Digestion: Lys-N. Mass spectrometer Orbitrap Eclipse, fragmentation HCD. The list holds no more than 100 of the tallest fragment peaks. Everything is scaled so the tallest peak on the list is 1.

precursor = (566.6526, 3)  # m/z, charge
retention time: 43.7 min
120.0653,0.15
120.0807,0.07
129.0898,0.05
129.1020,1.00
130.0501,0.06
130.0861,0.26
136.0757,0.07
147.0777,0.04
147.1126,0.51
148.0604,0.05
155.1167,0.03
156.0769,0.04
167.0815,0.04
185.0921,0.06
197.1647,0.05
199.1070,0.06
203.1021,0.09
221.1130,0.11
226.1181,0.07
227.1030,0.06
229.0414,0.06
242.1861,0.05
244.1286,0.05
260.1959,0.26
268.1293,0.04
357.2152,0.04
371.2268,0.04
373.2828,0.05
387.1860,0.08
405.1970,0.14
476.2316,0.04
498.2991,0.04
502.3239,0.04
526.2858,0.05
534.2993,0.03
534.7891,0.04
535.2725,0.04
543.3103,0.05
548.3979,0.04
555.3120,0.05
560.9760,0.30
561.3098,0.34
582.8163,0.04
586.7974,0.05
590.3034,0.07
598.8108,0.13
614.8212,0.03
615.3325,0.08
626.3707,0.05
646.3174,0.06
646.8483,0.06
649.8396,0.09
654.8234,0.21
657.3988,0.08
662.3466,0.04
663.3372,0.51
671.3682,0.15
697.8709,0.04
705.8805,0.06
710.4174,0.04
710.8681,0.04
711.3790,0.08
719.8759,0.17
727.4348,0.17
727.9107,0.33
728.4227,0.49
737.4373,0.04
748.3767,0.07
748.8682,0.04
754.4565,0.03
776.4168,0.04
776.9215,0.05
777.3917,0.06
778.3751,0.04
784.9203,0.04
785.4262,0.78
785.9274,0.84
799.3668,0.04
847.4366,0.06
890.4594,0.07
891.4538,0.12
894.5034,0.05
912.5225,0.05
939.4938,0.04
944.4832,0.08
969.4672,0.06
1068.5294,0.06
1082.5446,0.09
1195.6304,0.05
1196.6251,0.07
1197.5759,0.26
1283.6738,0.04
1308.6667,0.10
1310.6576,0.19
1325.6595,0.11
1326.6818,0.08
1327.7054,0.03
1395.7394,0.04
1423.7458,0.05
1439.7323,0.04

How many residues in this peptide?
Its length is 14 residues.

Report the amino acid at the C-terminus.
Lysine, K.

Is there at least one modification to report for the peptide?
No reportable modification.

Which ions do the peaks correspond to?
147.1126 (y1+ +K); 260.1959 (y2+ +I); 373.2828 (y3+ +I); 502.3239 (y4+ +E); 847.4366 (y7+ +SEE); 944.4832 (y8+ +P); 614.8212 (y10++ +RQ); 671.3682 (y11++ +I); 727.9107 (y12++ +I); 785.4262 (y13++ +D); 244.1286 (b2+ +KD); 357.2152 (b3+ +I); 754.4565 (b6+ +IRQ); 534.2993 (b9++ +PSE); 1196.6251 (b10+ +E); 598.8108 (b10++); 1325.6595 (b11+ +E); 663.3372 (b11++); 719.8759 (b12++ +I); 776.4168 (b13++ +I); 129.1020 (y1-H2O+); 130.0861 (y1-NH3+); 242.1861 (y2-H2O+); 776.9215 (y13-NH3++); 226.1181 (b2-H2O+); 227.1030 (b2-NH3+); 737.4373 (b6-NH3+); 590.3034 (b10-NH3++); 654.8234 (b11-NH3++); 710.8681 (b12-H2O++); 711.3790 (b12-NH3++); 560.9760 (precursor-NH3+++); 167.0815 (int(PS-H2O)); 185.0921 (int(PS)); 498.2991 (int(DIIR)); 561.3098 (precursor-NH3+++ isotope); 785.9274 (y13++ isotope)

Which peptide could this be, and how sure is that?
KDIIRQPSEEEIIK - 99%